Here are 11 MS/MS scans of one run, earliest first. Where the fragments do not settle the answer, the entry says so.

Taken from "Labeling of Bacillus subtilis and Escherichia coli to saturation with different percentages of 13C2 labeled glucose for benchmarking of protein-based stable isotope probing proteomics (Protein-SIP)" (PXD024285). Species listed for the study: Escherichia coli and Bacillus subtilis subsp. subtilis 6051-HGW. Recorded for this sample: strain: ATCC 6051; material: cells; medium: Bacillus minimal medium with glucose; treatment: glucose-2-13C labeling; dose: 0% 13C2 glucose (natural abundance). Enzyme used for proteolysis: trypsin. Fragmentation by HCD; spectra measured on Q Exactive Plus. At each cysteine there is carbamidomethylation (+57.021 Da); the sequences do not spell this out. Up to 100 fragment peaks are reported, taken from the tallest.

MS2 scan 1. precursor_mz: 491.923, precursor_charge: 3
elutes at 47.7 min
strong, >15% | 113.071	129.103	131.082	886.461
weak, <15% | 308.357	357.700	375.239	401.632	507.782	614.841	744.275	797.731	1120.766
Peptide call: ASSDVKPGDELTVR
Chance of being right: 0.90
Monoisotopic mass: 1472.7471 Da; Bond coverage: 4 of 13; From protein: RQC P-site tRNA stabilizing factor (rqcP, P37557); Measured neutral mass: 1472.747 Da
Assignments: 131.082 [a2] | 357.700 [y6-H2O²⁺] | 375.239 [y3] | 507.782 [y9²⁺] | 614.841 [y11²⁺] | 886.461 [y8]

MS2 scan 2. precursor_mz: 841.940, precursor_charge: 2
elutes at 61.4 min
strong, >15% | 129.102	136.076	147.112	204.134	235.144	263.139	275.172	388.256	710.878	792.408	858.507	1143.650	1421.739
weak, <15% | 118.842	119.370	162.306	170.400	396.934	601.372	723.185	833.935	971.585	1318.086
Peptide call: VYYNGDIKENVLAGK
Chance of being right: 0.99
Monoisotopic mass: 1681.8675 Da; Bond coverage: 10 of 14; From protein: Ketol-acid reductoisomerase (NADP(+)) (ilvC, P37253); Measured neutral mass: 1681.865 Da
Assignments: 129.102 [y1-H2O] | 136.076 [imm Y] | 147.112 [y1] | 204.134 [y2] | 235.144 [a2] | 263.139 [b2] | 275.172 [y3] | 388.256 [y4] | 601.372 [y6] | 710.878 [y13²⁺] | 792.408 [y14²⁺] | 858.507 [y8] | 971.585 [y9] | 1143.650 [y11]

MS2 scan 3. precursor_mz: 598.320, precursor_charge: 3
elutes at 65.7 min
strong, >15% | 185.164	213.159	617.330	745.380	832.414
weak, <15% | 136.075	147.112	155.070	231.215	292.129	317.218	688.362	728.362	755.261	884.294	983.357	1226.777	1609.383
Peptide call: VIVSTYQAVSGAGNEAVK
Chance of being right: 0.90
Monoisotopic mass: 1791.9367 Da; Bond coverage: 7 of 17; From protein: Aspartate-semialdehyde dehydrogenase (asd, Q04797); Measured neutral mass: 1791.938 Da
Assignments: 136.075 [imm Y] | 147.112 [y1] | 185.164 [a2] | 213.159 [b2] | 292.129 [YQ internal] | 317.218 [y3] | 617.330 [y6] | 688.362 [y7] | 728.362 [y8-NH3] | 745.380 [y8] | 832.414 [y9]

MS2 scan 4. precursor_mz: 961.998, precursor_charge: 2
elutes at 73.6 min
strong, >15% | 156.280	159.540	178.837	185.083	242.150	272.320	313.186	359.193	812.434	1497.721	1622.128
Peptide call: LQALEQAEDLPMPKPDK
Chance of being right: 0.90
Monoisotopic mass: 1921.9819 Da; Bond coverage: 5 of 16; From protein: Iron-sulfur cluster assembly protein SufD (sufD, O32165); Measured neutral mass: 1921.981 Da
Assignments: 242.150 [b2] | 313.186 [b3] | 359.193 [y3] | 812.434 [y7] | 1497.721 [y13]

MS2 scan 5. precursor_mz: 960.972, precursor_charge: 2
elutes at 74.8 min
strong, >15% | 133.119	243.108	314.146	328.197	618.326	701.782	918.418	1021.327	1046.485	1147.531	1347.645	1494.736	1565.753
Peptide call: GANIAFSLTGAANDNANATK
Chance of being right: 0.90
Monoisotopic mass: 1919.9337 Da; Bond coverage: 6 of 19; From protein: Flagellar hook-associated protein 1 (flgK, P39810); Measured neutral mass: 1919.929 Da
Assignments: 243.108 [b3] | 314.146 [GAAN internal] | 918.418 [y9] | 1046.485 [y11] | 1147.531 [y12] | 1347.645 [y14] | 1565.753 [y16]

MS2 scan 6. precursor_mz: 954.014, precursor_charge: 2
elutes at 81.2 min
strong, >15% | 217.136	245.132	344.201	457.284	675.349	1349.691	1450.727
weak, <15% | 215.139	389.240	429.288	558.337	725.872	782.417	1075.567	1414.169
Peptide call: MLVITPYDKTAIGDIEK
Chance of being right: 0.90
Monoisotopic mass: 1906.0122 Da; Bond coverage: 5 of 16; From protein: Ribosome-recycling factor (frr, P81101); Measured neutral mass: 1906.013 Da
Assignments: 215.139 [IT internal] | 217.136 [a2] | 245.132 [b2] | 344.201 [b3] | 389.240 [y3] | 429.288 [a4] | 457.284 [b4] | 558.337 [b5] | 675.349 [y12²⁺] | 725.872 [y13²⁺] | 782.417 [y14²⁺] | 1349.691 [y12] | 1450.727 [y13]

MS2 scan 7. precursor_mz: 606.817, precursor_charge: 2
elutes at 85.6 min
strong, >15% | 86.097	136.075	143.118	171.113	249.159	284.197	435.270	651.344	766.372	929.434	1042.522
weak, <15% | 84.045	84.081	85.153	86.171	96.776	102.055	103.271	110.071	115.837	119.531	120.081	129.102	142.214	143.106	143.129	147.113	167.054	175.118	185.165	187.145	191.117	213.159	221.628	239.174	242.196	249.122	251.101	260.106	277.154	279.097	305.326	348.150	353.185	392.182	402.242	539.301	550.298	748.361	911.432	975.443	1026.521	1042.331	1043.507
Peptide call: AVLYDTDFLR
Chance of being right: 0.99
Monoisotopic mass: 1211.6186 Da; Bond coverage: 7 of 9; From protein: 3-dehydroquinate synthase (aroB, P31102); Measured neutral mass: 1211.619 Da
Assignments: 86.097 [imm L/I] | 120.081 [imm F] | 136.075 [imm Y] | 143.118 [a2] | 171.113 [b2] | 175.118 [y1] | 185.165 [VL-CO internal] | 213.159 [VL internal] | 249.159 [LY-CO internal] | 251.101 [YD-CO internal] | 277.154 [LY internal] | 279.097 [YD internal] | 284.197 [b3] | 392.182 [LYD internal] | 435.270 [y3] | 550.298 [y4] | 651.344 [y5] | 748.361 [y6-H2O] | 766.372 [y6] | 911.432 [y7-H2O] | 929.434 [y7] | 1042.522 [y8]

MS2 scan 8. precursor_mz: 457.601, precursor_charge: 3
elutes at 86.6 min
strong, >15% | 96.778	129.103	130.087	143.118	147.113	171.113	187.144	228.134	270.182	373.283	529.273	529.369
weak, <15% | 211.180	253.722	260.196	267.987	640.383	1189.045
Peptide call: GLVQISDEGVLLK
Chance of being right: 0.99
Monoisotopic mass: 1369.7817 Da; Bond coverage: 6 of 12; From protein: Aspartyl/glutamyl-tRNA(Asn/Gln) amidotransferase subunit B (gatB, O30509); Measured neutral mass: 1369.781 Da
Assignments: 129.103 [y1-H2O] | 130.087 [y1-NH3] | 143.118 [a2] | 147.113 [y1] | 171.113 [b2] | 187.144 [y3²⁺] | 228.134 [VQ internal] | 260.196 [y2] | 270.182 [b3] | 373.283 [y3] | 529.369 [y5]

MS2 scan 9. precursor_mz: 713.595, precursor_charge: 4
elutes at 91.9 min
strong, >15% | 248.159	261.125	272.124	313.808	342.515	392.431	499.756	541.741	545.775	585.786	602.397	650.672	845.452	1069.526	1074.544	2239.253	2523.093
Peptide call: YKEHSPDLVTMDITM[+15.9949]PEMDGITALK
Chance of being right: 0.25
Next best: YKEHSPDLVTM[+15.9949]DITMPEMDGITALK 0.20; YKEHSPDLVTMDITMPEM[+15.9949]DGITALK 0.15
Measured neutral mass: 2850.351 Da
Assignments under the best match: 585.786 [b10²⁺] | 602.397 [y6] | 1069.526 [b9] | 1074.544 [y10]

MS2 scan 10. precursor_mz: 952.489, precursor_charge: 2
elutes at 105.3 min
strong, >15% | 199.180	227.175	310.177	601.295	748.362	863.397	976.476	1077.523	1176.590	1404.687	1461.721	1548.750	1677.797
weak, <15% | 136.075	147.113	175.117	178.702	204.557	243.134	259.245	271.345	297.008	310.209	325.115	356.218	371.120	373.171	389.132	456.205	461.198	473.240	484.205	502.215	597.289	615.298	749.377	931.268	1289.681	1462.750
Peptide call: LIESGDLVTLDFGAYYK
Chance of being right: 0.99
Monoisotopic mass: 1902.9615 Da; Bond coverage: 13 of 16; From protein: Uncharacterized peptidase YqhT (yqhT, P54518); Measured neutral mass: 1902.963 Da
Assignments: 136.075 [imm Y] | 147.113 [y1] | 199.180 [a2] | 227.175 [b2] | 243.134 [IE internal] | 310.177 [y2] | 356.218 [b3] | 373.171 [SGDL internal] | 389.132 [ESGD internal] | 473.240 [y3] | 597.289 [b6-H2O] | 601.295 [y5] | 615.298 [b6] | 748.362 [y6] | 863.397 [y7] | 976.476 [y8] | 1077.523 [y9] | 1176.590 [y10] | 1289.681 [y11] | 1461.721 [y13] | 1548.750 [y14] | 1677.797 [y15]

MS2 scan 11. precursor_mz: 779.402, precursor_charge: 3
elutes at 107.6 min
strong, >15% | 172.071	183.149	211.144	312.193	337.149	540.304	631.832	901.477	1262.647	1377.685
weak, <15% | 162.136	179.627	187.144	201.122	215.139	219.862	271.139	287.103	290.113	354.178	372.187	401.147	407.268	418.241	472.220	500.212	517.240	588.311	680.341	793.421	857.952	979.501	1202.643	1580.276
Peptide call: GNVTYPITIDPSVWIFDDRK
Chance of being right: 0.99
Monoisotopic mass: 2335.1848 Da; Bond coverage: 10 of 19; From protein: Uncharacterized protein YlaL (ylaL, O07636); Measured neutral mass: 2335.184 Da
Assignments: 172.071 [b2] | 183.149 [PI-CO internal] | 187.144 [IT-CO internal] | 201.122 [VT internal] | 211.144 [PI internal] | 215.139 [IT internal] | 271.139 [b3] | 312.193 [PIT internal] | 354.178 [b4-H2O] | 372.187 [b4] | 418.241 [y3] | 517.240 [b5-H2O] | 540.304 [PITID internal] | 631.832 [y10²⁺] | 680.341 [y5] | 793.421 [y6] | 901.477 [y15²⁺] | 979.501 [y7] | 1262.647 [y10] | 1377.685 [y11]